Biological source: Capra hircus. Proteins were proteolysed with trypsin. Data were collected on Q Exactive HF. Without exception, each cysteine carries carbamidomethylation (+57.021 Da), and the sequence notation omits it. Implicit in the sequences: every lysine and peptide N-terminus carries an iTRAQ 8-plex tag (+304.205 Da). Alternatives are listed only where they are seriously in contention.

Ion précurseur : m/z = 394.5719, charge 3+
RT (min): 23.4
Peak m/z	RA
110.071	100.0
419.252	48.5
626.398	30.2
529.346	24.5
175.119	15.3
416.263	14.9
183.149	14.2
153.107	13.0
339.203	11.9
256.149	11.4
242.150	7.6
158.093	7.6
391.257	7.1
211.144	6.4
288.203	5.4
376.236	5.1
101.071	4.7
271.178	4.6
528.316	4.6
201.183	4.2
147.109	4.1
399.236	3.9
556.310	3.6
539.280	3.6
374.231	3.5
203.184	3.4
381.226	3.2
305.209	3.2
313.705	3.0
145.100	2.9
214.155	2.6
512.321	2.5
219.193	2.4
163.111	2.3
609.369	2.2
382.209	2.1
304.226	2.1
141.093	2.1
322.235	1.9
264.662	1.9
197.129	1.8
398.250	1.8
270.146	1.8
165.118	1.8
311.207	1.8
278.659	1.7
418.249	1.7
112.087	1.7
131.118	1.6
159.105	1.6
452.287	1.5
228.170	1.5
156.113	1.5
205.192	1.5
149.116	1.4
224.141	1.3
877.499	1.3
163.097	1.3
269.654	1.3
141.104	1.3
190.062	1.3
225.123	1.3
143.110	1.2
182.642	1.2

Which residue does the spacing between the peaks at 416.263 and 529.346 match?
The interval measures 113.083 and matches leucine or isoleucine (L/I), residue mass 113.084.

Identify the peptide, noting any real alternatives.
NHPLQIR [0.99]

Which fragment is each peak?
175.119 = y1 +R, 288.203 = y2 +I, 416.263 = y3 +Q, 529.346 = y4 +L, 626.398 = y5 +P, 313.705 = y5^2, 419.252 = b1 +N, 556.310 = b2 +H, 278.659 = b2^2, 158.093 = y1-NH3, 271.178 = y2-NH3, 398.250 = y3-H2O, 399.236 = y3-NH3, 512.321 = y4-NH3, 609.369 = y5-NH3, 539.280 = b2-NH3, 269.654 = b2-H2O^2, 270.146 = b2-NH3^2, 877.499 = b5-NH3, 391.257 = a1, 528.316 = a2, 183.149 = int(PL-CO), 211.144 = int(PL), 214.155 = int(LQ-CO), 242.150 = int(LQ), 339.203 = int(PLQ), 452.287 = int(PLQI), 101.071 = imm(Q), 110.071 = imm(H), 112.087 = imm(R-NH3)

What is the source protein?
GDP-Man:Man(3)GlcNAc(2)-PP-Dol alpha-1,2-mannosyltransferase (ALG11, A0A452G1B5), residues 241 to 247; it is shared, with other genes numbering 1.

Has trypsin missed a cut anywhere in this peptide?
Missed sites: 0.

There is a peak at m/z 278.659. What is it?
m/z 278.659 represents b2^2, namely the first 2 residues (NH), charge 2+.

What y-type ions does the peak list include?
y1, y2, y3, y4 and y5.